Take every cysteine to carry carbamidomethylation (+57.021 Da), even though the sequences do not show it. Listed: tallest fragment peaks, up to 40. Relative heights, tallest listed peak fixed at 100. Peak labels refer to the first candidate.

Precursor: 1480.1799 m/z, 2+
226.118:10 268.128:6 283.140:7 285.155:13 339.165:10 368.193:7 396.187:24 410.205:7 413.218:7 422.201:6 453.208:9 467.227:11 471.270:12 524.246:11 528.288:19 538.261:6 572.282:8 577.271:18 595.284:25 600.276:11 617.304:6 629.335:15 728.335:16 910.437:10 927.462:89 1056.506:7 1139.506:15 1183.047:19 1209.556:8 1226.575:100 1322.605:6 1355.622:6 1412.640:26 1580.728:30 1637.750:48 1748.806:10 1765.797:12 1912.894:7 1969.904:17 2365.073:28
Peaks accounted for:
226.118: internal PQ
268.128: b3
283.140: internal GPQ
339.165: internal PP(+15.99)GA
368.193: a5
396.187: b5
410.205: internal PP(+15.99)GAA
453.208: internal P(+15.99)GPQG
467.227: b6
471.270: y5
524.246: b7
528.288: y6
577.271: b8-18
595.284: b8
600.276: internal P(+15.99)GPQGF
629.335: y7
910.437: y10-17
927.462: y10
1056.506: y11
1183.047: y25(2+)
1209.556: y13-17
1226.575: y13
1322.605: b15
1355.622: y14
1412.640: y15
1580.728: y17
1637.750: y18
1748.806: y19-17
1765.797: y19
1912.894: y20
1969.904: y21
2365.073: y25
Rank 1: GPP(+15.99)GAAGAP(+15.99)GPQGFQGPAGEP(+15.99)GEP(+15.99)GQTGPAGAR, 65%; or something unlisted, 35%
Precursor neutral mass: 2958.345 Da

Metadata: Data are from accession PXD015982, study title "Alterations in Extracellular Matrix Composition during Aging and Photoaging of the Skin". Sampled organism(s): Homo sapiens. Sample details: material: skin, forearm (sun-exposed); extract: insoluble ECM fraction (CNBr digest). Digestion was done with trypsin. Analysis was carried out on LTQ Orbitrap Velos.